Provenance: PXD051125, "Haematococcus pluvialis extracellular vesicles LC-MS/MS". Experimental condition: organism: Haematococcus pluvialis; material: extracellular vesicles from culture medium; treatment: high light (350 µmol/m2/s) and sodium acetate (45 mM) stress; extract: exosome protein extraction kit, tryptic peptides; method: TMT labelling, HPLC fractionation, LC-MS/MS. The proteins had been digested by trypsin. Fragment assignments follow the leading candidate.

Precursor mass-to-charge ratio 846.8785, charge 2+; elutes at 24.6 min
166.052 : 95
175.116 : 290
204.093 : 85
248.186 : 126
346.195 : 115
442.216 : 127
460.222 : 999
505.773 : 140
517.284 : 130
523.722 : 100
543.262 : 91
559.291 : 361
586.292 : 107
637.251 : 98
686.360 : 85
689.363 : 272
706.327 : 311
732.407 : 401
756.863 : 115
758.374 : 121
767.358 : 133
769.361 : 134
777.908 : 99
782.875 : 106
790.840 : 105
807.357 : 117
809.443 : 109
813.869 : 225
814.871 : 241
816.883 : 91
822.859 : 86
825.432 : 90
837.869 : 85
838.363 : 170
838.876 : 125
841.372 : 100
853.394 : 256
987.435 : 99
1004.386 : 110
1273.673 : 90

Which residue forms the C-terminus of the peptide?
R, arginine.

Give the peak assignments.
175.12 y1 +R
460.22 y4 +NGN
559.29 y5 +V
706.33 y6 +M(ox)
853.39 y7 +F
1004.39 y8 +C(triox)
517.28 b3 +(tmt)-DAT
689.36 b5 +TA
442.22 y4-H2O
814.87 precursor-CH4SO++
837.87 precursor-H2O++
838.36 precursor-NH3++

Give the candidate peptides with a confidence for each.
(tmt)-DATTAC(triox)FM(ox)VNGNR
Match probability: 90%

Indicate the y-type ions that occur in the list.
y1, y4, y5, y6, y7 and y8.

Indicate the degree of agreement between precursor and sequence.
The computed m/z is 846.8796; the error is therefore -1.3 ppm.